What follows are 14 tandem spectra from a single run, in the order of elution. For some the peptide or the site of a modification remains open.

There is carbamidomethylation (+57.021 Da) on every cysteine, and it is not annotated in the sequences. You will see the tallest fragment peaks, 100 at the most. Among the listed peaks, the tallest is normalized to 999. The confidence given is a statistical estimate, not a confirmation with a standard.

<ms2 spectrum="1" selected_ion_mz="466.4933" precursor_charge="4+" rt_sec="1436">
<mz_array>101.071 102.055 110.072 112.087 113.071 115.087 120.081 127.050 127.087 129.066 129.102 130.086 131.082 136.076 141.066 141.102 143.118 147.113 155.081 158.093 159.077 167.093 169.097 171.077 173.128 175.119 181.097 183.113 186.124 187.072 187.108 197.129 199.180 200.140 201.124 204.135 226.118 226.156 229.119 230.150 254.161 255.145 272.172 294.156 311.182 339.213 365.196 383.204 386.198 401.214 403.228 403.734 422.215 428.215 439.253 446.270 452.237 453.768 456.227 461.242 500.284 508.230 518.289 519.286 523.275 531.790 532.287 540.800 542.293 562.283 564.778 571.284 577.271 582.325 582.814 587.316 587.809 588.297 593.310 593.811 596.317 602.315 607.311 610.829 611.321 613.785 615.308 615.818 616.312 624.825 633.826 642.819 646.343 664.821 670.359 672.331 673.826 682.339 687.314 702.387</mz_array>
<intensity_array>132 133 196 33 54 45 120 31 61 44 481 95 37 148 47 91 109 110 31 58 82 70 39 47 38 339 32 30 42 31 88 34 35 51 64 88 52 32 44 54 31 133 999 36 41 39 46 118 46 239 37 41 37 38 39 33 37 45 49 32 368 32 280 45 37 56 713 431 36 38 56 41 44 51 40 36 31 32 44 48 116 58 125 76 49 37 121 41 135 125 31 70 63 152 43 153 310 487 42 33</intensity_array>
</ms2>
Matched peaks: y1 = 175.12; y2 = 272.17; y3 = 401.21; y4 = 500.28; y5 = 615.31; y6 = 672.33; y16++++ = 452.24; b2 = 155.08; b3 = 311.18; b6++ = 339.21; b7++ = 403.73; b8++ = 439.25; b10++ = 532.29; b11++ = 596.32; b12++ = 624.83; b13++ = 682.34; y1-NH3 = 158.09; y2-H2O = 254.16; y2-NH3 = 255.15; y3-H2O = 383.20; b3-NH3 = 294.16; b10-H2O++ = 523.28; b11-H2O++ = 587.32; b12-H2O++ = 615.82; b12-NH3++ = 616.31; b13-NH3++ = 673.83; a2 = 127.09; int. AG = 129.07; int. GE-CO = 159.08; int. GE = 187.07; int. VE-CO = 201.12; int. VE = 229.12; immonium Q = 101.07; immonium E = 102.06; immonium R-NH3 = 112.09
Top hit: GPRPIREAGEQGDVEPR - high, 99%
Mods: none
Formula: C77H127N27O27
Monoisotopic mass: 1861.9395 Da
Bond coverage: 13 of 16

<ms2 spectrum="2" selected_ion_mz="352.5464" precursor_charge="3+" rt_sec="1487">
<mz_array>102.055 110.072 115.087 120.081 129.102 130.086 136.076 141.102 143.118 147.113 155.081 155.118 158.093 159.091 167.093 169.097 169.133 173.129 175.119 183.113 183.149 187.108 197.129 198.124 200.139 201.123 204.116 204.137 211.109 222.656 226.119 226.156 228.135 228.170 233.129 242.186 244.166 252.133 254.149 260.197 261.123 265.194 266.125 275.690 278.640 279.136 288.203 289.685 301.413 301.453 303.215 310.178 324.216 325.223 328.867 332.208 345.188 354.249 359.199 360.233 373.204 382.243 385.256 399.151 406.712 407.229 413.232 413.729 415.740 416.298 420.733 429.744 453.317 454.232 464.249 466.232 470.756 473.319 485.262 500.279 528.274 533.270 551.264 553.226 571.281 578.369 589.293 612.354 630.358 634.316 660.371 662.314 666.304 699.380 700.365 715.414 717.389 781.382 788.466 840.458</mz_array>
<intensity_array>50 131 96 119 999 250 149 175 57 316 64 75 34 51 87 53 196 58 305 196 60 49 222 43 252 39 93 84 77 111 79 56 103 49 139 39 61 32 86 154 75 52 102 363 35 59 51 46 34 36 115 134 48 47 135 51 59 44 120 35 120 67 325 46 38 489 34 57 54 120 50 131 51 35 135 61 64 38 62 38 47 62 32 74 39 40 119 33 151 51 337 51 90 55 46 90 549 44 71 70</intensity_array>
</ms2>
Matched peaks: y1 = 147.11; y2 = 310.18; y3 = 407.23; y3++ = 204.12; y6 = 660.37; y7 = 788.47; y9+++ = 328.87; b2 = 169.10; y1-H2O = 129.10; y1-NH3 = 130.09; a2 = 141.10; immonium Y = 136.08
Top hit: APVKPGVPYK - high, 99%
Mods: none
Formula: C51H82N12O12
Monoisotopic mass: 1054.6175 Da
Bond coverage: 7 of 9

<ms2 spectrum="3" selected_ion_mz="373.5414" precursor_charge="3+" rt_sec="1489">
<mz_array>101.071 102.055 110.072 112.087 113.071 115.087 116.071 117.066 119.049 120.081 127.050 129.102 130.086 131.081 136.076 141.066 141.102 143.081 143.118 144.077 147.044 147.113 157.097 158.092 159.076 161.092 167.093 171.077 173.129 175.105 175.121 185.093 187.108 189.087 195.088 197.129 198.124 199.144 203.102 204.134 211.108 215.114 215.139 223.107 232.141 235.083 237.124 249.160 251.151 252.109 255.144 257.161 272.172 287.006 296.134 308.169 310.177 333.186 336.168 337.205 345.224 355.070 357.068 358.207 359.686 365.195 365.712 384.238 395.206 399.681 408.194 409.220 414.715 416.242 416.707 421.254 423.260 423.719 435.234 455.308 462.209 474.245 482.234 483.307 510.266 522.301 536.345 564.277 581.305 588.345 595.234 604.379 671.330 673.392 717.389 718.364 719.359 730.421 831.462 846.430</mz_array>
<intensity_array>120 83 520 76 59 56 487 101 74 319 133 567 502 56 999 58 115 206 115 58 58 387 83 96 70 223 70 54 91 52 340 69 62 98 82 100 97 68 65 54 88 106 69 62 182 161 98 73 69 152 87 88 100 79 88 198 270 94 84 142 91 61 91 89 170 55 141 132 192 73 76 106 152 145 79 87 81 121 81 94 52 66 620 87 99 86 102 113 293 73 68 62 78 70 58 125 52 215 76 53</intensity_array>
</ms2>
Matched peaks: y1 = 147.11; y2 = 310.18; y3 = 423.26; y4 = 536.35; y5++ = 337.21; y6 = 730.42; y6++ = 365.71; y7++ = 416.24; b2 = 189.09; y1-H2O = 129.10; y1-NH3 = 130.09; b2-H2O = 171.08; a2 = 161.09; int. TGH = 296.13; int. GHL = 308.17; int. VTGH = 395.21; int. TGHL = 409.22; int. GHLI = 421.25; immonium H = 110.07; immonium Y = 136.08
Top hit: STVTGHLIYK - fairly high, 90%
Mods: none
Formula: C51H83N13O15
Monoisotopic mass: 1117.6132 Da
Bond coverage: 8 of 9

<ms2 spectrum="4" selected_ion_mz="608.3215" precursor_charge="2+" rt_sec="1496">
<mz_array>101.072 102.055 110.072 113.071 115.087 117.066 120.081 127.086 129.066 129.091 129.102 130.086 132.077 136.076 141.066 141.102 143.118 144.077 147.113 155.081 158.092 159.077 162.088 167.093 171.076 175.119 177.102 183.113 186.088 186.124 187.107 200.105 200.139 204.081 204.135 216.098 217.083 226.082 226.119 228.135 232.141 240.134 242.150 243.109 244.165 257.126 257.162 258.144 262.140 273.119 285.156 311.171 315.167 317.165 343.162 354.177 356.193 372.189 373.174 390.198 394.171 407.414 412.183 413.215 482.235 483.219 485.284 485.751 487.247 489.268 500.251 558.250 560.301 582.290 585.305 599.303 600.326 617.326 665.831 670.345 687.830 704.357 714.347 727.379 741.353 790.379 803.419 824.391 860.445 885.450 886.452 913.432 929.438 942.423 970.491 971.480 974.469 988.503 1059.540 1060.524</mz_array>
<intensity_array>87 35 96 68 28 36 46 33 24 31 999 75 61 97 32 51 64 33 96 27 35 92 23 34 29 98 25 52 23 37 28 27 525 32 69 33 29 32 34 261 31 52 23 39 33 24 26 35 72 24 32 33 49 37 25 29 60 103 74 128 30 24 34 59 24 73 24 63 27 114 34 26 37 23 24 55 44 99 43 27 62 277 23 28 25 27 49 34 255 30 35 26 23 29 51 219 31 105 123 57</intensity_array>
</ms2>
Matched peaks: no ion series assigned
Top hit: none found

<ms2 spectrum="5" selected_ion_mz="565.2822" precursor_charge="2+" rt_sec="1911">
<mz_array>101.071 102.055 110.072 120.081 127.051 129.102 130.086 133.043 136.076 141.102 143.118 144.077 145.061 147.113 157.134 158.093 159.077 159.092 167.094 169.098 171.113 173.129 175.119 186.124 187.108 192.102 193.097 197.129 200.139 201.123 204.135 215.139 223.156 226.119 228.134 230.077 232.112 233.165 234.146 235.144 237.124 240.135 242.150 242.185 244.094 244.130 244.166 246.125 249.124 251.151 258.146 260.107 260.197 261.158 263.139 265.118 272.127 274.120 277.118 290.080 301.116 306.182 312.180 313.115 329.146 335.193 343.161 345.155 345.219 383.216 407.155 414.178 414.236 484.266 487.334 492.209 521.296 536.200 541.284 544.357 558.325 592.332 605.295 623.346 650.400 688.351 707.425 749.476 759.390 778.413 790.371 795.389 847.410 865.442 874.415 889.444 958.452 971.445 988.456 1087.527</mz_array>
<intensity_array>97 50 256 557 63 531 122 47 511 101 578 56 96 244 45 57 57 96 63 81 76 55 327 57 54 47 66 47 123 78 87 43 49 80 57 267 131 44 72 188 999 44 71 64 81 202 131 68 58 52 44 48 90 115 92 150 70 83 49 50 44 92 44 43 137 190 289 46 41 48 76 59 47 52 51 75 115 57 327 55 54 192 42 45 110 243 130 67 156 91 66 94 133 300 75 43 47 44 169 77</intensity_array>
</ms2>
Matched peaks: y1 = 147.11; y2 = 234.15; y3 = 335.19; y5 = 521.30; y6 = 592.33; y7 = 778.41; y8 = 865.44; b2 = 265.12; y1-H2O = 129.10; y1-NH3 = 130.09; a2 = 237.12; int. ASV-H2O = 240.14; int. ASV = 258.15; int. SWA = 345.16; immonium Y = 136.08; immonium W = 159.09
Top hit: TYSWASVTSK - high, 99%
Mods: none
Formula: C51H76N12O17
Monoisotopic mass: 1128.5451 Da
Bond coverage: 7 of 9

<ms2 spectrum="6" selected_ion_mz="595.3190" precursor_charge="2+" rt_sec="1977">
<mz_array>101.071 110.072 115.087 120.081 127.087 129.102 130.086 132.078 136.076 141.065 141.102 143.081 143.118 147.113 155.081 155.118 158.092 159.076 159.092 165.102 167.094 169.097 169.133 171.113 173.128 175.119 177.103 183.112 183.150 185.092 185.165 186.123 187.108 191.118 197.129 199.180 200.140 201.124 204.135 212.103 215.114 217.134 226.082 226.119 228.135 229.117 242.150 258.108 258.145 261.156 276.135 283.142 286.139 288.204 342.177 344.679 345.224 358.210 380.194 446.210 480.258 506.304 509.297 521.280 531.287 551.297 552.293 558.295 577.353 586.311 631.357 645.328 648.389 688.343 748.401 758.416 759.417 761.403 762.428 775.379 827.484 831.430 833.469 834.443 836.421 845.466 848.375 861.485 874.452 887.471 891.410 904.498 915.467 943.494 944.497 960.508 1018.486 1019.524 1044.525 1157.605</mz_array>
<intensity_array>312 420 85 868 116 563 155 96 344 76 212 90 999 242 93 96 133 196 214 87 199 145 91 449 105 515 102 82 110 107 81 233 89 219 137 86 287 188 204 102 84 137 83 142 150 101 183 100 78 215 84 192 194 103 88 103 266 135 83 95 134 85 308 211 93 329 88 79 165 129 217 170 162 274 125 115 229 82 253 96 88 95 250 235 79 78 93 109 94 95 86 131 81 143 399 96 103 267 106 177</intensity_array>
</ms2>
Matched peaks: y1 = 175.12; y2 = 288.20; y4 = 506.30; y5 = 577.35; y6 = 648.39; y7 = 762.43; y8 = 833.47; y9 = 904.50; y10 = 1019.52; b2 = 171.11; b3 = 286.14; y1-NH3 = 158.09; y6-NH3 = 631.36; y9-NH3 = 887.47; a2 = 143.12; a3 = 258.15; parent-H2O++ = 586.31; int. ADA = 258.11; immonium F = 120.08
Top hit: VADAANAAAFIR - high, 99%
Mods: none
Formula: C52H84N16O16
Monoisotopic mass: 1188.6251 Da
Bond coverage: 9 of 11

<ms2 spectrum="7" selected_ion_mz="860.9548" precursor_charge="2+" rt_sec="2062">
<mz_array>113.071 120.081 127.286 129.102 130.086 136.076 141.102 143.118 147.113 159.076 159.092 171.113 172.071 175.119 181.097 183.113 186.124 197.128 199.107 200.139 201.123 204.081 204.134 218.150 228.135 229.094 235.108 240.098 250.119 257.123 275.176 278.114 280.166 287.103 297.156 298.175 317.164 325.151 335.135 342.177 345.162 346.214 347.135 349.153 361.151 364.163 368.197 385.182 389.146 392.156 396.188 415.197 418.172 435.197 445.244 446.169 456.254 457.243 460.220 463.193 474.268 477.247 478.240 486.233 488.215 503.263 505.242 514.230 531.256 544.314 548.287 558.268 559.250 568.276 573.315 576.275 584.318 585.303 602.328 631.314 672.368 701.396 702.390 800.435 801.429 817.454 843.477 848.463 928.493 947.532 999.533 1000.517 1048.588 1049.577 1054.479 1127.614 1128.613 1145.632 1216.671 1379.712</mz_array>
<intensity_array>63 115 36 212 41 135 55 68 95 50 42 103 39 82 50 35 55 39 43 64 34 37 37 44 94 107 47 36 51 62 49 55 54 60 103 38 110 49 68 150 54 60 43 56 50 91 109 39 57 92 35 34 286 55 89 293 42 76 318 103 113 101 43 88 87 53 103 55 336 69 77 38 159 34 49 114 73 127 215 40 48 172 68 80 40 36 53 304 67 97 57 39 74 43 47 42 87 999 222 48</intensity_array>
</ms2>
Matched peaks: y1 = 147.11; y2 = 218.15; y4 = 474.27; y5 = 602.33; y6 = 701.40; y7 = 848.46; y8 = 947.53; y9 = 1048.59; y10 = 1145.63; y10++ = 573.32; y11 = 1216.67; b2 = 171.11; b3 = 228.14; b4 = 342.18; b5 = 505.24; b6 = 576.28; y1-H2O = 129.10; y1-NH3 = 130.09; y2-NH3 = 201.12; y4-H2O = 456.25; y4-NH3 = 457.24; y5-NH3 = 585.30; y10-H2O = 1127.61; y10-NH3 = 1128.61; b4-NH3 = 325.15; b5-NH3 = 488.22; b6-H2O = 558.27; b6-NH3 = 559.25; a2 = 143.12; a3 = 200.14; a5 = 477.25; a6 = 548.29; int. GN = 172.07; int. PT-H2O = 181.10; int. PT = 199.11; int. GGN = 229.09; int. YA = 235.11; int. NY-CO = 250.12; int. QQ = 257.12; int. NY = 278.11; int. PTV-H2O = 280.17; int. PTV = 298.18; int. GNY = 335.14; int. VFV = 346.21; int. NYA = 349.15; int. QQQ = 385.18; int. GGNY = 392.16; int. PTVF = 445.24; int. FVQQ = 503.26; int. PTVFV = 544.31; int. PTVFVQ = 672.37; immonium F = 120.08; immonium Y = 136.08
Top hit: LGGNYAPTVFVQQQAK - high, 99%
Mods: none
Formula: C78H121N21O23
Monoisotopic mass: 1719.8944 Da
Bond coverage: 13 of 15

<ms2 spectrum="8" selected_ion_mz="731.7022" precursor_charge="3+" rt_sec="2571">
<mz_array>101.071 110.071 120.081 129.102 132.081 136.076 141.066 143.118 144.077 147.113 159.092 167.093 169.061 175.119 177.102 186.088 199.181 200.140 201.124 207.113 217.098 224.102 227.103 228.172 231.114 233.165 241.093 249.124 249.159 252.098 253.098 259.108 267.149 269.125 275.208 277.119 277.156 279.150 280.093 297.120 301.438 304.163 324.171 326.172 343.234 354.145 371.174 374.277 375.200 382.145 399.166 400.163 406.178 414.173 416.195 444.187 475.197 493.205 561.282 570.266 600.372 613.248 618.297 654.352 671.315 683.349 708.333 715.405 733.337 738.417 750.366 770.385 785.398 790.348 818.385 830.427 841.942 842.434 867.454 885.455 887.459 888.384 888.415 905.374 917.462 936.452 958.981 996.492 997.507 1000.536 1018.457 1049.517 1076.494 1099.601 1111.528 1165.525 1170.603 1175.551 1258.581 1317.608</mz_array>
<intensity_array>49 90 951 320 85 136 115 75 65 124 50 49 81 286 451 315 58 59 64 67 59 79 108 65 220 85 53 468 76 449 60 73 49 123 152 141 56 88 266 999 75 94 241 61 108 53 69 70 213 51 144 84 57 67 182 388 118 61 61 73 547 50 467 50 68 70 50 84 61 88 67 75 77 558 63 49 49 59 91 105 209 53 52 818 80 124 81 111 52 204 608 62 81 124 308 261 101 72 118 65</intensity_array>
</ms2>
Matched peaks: y1 = 147.11; y2 = 275.21; y3 = 374.28; y5 = 600.37; y6 = 715.41; y7 = 830.43; y9 = 1000.54; y10 = 1099.60; y12++ = 654.35; y14++ = 785.40; y15++ = 841.94; y16++ = 885.46; b2 = 277.12; y1-H2O = 129.10; b2-H2O = 259.11; b3-H2O = 406.18; b4-H2O = 493.21; b9-H2O = 1076.49; b10-H2O = 1175.55; a2 = 249.12; int. PEV = 326.17; int. FDH = 400.16; immonium H = 110.07; immonium F = 120.08
Top hit: EFFSLFDHAVLGDDPEVKK - high, 99%
Mods: none
Formula: C102H149N23O31
Monoisotopic mass: 2192.0790 Da
Bond coverage: 13 of 18

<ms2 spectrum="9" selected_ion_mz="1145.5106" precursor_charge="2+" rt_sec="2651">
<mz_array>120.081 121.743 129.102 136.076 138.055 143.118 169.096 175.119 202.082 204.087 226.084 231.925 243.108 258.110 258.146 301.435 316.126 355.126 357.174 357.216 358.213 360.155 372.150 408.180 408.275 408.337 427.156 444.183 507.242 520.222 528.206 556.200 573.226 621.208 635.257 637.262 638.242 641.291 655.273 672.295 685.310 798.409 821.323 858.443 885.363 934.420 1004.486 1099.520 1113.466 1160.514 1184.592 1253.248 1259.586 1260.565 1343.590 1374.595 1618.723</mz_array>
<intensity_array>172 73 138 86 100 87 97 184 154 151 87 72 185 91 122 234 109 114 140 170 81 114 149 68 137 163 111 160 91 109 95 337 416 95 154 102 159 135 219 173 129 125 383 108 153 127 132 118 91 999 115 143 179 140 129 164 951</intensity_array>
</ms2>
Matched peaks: y4 = 520.22; y5 = 635.26; y6 = 821.32; y7 = 934.42; y9 = 1160.51; y10 = 1259.59; y11 = 1374.60; y13 = 1618.72; b2 = 202.08; b3 = 316.13; b4 = 444.18; b5 = 573.23; b6 = 672.30; y1-H2O = 129.10; y2-H2O = 258.15; b4-NH3 = 427.16; b5-NH3 = 556.20; b6-NH3 = 655.27; b10-NH3 = 1113.47; int. NQ = 243.11; int. QE = 258.11; int. QEV = 357.17; int. PFD = 360.16; int. NQE = 372.15; int. PELWD = 641.29; immonium F = 120.08
Top hit: NSNQEVPFDVPELWDEDEK - high, 99%
Mods: none
Formula: C100H144N24O38
Monoisotopic mass: 2289.0073 Da
Bond coverage: 12 of 18

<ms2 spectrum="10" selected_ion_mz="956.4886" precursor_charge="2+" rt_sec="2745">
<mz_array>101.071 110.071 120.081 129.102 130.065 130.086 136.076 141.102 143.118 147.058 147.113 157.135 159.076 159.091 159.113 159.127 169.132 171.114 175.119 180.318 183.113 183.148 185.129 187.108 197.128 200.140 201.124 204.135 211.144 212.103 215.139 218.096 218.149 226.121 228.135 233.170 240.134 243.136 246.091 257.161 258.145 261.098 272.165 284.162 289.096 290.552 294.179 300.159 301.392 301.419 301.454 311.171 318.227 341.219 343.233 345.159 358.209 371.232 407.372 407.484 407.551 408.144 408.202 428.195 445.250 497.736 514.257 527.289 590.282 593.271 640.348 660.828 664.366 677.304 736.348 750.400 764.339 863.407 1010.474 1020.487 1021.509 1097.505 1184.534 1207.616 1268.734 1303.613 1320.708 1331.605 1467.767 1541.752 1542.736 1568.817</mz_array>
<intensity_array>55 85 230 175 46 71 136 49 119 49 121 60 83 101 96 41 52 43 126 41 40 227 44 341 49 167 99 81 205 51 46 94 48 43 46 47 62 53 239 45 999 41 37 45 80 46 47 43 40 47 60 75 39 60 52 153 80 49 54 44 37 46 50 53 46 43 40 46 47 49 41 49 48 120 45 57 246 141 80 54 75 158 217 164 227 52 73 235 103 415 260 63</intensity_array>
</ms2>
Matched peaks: y1 = 147.11; y2 = 218.15; y5 = 590.28; y6 = 677.30; y7 = 764.34; y8 = 863.41; y9 = 1010.47; y10 = 1097.51; y11 = 1184.53; y12 = 1331.61; y14 = 1541.75; b2 = 187.11; b3 = 258.15; b4 = 371.23; y1-H2O = 129.10; y1-NH3 = 130.09; y2-H2O = 200.14; y2-NH3 = 201.12; b3-H2O = 240.13; a2 = 159.11; a4 = 343.23; int. VA-CO = 143.12; int. AL-CO = 157.14; int. VA = 171.11; int. LP-CO = 183.15; int. AL = 185.13; int. LP = 211.14; int. PIF = 358.21; immonium Q = 101.07; immonium F = 120.08
Top hit: SVALPIFSSFVSSQDEAK - high, 99%
Mods: none
Formula: C86H134N20O29
Monoisotopic mass: 1910.9626 Da
Bond coverage: 13 of 17

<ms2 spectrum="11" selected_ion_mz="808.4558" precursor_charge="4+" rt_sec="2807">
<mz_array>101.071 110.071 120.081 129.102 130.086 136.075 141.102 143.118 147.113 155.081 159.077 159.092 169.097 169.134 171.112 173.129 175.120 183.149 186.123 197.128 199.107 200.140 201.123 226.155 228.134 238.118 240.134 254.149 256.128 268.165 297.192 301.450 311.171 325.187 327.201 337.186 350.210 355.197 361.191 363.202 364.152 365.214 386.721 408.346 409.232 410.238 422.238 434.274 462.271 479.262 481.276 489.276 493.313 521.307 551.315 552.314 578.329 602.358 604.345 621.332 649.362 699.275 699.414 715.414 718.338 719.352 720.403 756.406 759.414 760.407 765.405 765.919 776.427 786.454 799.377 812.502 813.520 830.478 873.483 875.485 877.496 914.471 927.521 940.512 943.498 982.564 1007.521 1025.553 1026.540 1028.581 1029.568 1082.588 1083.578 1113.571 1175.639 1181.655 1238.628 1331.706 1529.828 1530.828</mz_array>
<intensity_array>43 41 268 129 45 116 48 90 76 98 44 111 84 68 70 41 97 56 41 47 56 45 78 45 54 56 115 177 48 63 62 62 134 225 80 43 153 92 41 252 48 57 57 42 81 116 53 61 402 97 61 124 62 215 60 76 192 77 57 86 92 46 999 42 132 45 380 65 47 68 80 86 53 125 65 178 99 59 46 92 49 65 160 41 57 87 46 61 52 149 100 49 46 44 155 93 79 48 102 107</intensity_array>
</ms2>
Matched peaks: y1 = 175.12; y4 = 489.28; y5 = 602.36; y6 = 699.41; y6++ = 350.21; y7 = 812.50; y8 = 927.52; y9 = 1028.58; y10 = 1175.64; y12 = 1331.71; y14 = 1529.83; y14++ = 765.41; y20++ = 1025.55; b3 = 240.13; b4 = 311.17; b6 = 479.26; b8 = 621.33; b9 = 720.40; b13 = 1082.59; b14 = 1181.66; y14-H2O++ = 756.41; int. GVA = 228.13; int. PTG-H2O = 238.12; int. VPG = 254.15; int. PTG = 256.13; int. AVP = 268.17; int. AVPG = 325.19; int. APAP = 337.19; int. VPTG = 355.20; int. PPPA = 363.20; int. FTD = 364.15; int. PAAAV = 410.24; int. PAVPG = 422.24; int. PPPAV = 462.27; int. PAVPGV = 521.31; int. PVPTGV = 551.32; immonium F = 120.08; y14 13C = 1530.83
Top hit: AAPAPAAAVPPPAVPGVAPVPTGVFTDIPISNIR - high, 99%
Mods: none
Formula: C150H240N38O41
Monoisotopic mass: 3229.7863 Da
Bond coverage: 17 of 33

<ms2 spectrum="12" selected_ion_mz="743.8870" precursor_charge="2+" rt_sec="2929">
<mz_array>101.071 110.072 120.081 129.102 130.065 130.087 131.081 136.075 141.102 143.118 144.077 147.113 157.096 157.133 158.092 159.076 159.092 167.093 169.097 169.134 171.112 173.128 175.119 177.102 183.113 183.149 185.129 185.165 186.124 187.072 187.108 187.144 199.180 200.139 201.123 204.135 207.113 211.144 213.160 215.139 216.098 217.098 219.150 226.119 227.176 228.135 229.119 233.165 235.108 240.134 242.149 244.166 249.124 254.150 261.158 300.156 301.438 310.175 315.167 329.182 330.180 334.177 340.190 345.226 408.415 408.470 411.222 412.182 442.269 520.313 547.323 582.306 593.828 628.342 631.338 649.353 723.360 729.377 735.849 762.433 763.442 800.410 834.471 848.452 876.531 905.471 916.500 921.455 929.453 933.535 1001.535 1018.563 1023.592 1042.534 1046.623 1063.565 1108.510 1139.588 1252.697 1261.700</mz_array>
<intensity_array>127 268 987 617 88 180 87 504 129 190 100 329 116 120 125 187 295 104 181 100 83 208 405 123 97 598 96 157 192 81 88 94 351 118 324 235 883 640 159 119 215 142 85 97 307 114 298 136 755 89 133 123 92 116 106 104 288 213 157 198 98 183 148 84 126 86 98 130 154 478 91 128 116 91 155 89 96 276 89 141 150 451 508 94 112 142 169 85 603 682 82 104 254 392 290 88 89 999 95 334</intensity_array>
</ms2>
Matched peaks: y1 = 175.12; y4 = 582.31; y5 = 729.38; y6 = 800.41; y7 = 929.45; y8 = 1042.53; y9 = 1139.59; b2 = 235.11; b8 = 905.47; y1-NH3 = 158.09; b2-H2O = 217.10; b3-H2O = 330.18; a2 = 207.11; int. PLEA = 411.22; immonium F = 120.08; immonium Y = 136.08
Top hit: FSLPLEAFYMIR - fairly high, 90%
Mods: none
Formula: C72H107N15O17S
Monoisotopic mass: 1485.7690 Da
Bond coverage: 8 of 11

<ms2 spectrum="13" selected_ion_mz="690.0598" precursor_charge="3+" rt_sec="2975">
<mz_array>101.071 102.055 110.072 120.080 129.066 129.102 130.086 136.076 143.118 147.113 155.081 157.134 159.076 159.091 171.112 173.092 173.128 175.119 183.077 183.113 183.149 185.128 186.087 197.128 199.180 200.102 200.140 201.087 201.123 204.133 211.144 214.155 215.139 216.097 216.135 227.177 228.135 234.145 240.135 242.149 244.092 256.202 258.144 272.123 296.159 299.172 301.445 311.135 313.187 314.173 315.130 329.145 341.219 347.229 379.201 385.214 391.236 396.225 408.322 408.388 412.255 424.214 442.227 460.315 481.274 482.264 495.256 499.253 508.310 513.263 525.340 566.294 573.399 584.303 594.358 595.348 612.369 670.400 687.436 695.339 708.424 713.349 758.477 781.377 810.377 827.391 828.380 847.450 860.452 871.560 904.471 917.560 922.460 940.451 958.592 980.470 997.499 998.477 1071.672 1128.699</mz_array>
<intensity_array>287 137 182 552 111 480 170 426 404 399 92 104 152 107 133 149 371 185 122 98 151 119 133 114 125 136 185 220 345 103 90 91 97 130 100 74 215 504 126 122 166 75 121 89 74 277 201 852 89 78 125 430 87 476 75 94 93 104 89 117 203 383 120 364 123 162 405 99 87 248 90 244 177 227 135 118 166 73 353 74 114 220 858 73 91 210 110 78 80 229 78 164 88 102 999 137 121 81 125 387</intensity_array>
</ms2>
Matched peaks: y1 = 147.11; y2 = 234.15; y3 = 347.23; y4 = 460.32; y5 = 573.40; y6 = 687.44; y7 = 758.48; y8 = 871.56; y9 = 958.59; y10 = 1071.67; y11 = 1128.70; b2 = 201.09; b3 = 329.15; b4 = 442.23; b5 = 513.26; b6 = 584.30; b7 = 713.35; b8 = 827.39; b10 = 997.50; y1-H2O = 129.10; y1-NH3 = 130.09; y2-H2O = 216.14; b2-H2O = 183.08; b3-H2O = 311.14; b4-H2O = 424.21; b5-H2O = 495.26; b6-H2O = 566.29; b7-H2O = 695.34; b9-H2O = 922.46; b10-NH3 = 980.47; a1 = 102.06; a2 = 173.09; int. LG-CO = 143.12; int. LA-CO = 157.13; int. LG = 171.11; int. IS-CO = 173.13; int. IS-H2O = 183.11; int. LA = 185.13; int. AN = 186.09; int. LL-CO = 199.18; int. AQ = 200.10; int. NL-CO = 200.14; int. IS = 201.12; int. QL-CO = 214.16; int. EN-CO = 216.10; int. LL = 227.18; int. NL = 228.14; int. GIS-H2O = 240.14; int. QL = 242.15; int. EN = 244.09; int. GIS = 258.14; int. AAE = 272.12; int. LAN = 299.17; int. AQL = 313.19; int. AEN = 315.13; int. NLL = 341.22; int. LANL = 412.26; immonium Q = 101.07
Top hit: EAQLAAENLGISLANLLLSK - high, 99%
Mods: none
Formula: C91H158N24O30
Monoisotopic mass: 2067.1576 Da
Bond coverage: 18 of 19

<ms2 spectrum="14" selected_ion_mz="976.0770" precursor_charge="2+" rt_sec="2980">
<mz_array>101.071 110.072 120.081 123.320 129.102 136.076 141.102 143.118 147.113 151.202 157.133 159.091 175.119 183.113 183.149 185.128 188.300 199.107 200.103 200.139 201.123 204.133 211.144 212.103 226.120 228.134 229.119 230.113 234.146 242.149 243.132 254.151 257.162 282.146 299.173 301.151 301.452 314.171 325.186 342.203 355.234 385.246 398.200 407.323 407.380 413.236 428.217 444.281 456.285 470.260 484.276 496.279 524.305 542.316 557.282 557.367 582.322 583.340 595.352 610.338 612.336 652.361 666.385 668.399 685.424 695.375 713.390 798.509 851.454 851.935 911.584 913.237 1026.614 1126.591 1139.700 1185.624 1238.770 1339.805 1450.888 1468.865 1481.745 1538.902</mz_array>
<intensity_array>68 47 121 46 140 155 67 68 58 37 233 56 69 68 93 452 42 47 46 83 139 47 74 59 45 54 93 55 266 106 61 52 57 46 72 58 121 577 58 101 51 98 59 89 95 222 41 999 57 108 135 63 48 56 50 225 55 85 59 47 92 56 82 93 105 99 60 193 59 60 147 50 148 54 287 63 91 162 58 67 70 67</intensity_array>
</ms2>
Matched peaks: y1 = 147.11; y2 = 234.15; y4 = 444.28; y5 = 557.37; y6 = 685.42; y7 = 798.51; y8 = 911.58; y9 = 1026.61; y10 = 1139.70; y11 = 1238.77; y12 = 1339.81; y14 = 1538.90; b2 = 185.13; b3 = 314.17; b4 = 413.24; b5 = 484.28; b6 = 612.34; b7 = 713.39; y1-H2O = 129.10; y6-NH3 = 668.40; b7-H2O = 695.38; a2 = 157.13; a4 = 385.25; int. TV-H2O = 183.11; int. LP-CO = 183.15; int. AQ = 200.10; int. TV = 201.12; int. LP = 211.14; int. QT-H2O = 212.10; int. EV = 229.12; int. QT = 230.11; int. LQ = 242.15; int. LE = 243.13; int. VAQ = 299.17; int. AQT = 301.15; int. LEV = 342.20; int. ILQ = 355.23; int. EVAQ = 428.22; int. DILQ = 470.26; immonium Q = 101.07
Top hit: ALEVAQTVIDILQLPISK - high, 99%
Mods: none
Formula: C89H155N21O27
Monoisotopic mass: 1950.1401 Da
Bond coverage: 15 of 17

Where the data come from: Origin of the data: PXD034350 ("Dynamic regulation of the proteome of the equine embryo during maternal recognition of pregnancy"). Sample: Equus caballus. The study examines how the proteome and transcriptome of the equine embryo change during maternal recognition of pregnancy. Embryos were collected by uterine flushing from mares on days 10 to 13 after ovulation, and proteins were compared mainly between small (≤5 mm) and large (≥7 mm) embryos. The sample: material: embryo (conceptus). Digestion protease: trypsin. Setup: Q Exactive HF, HCD.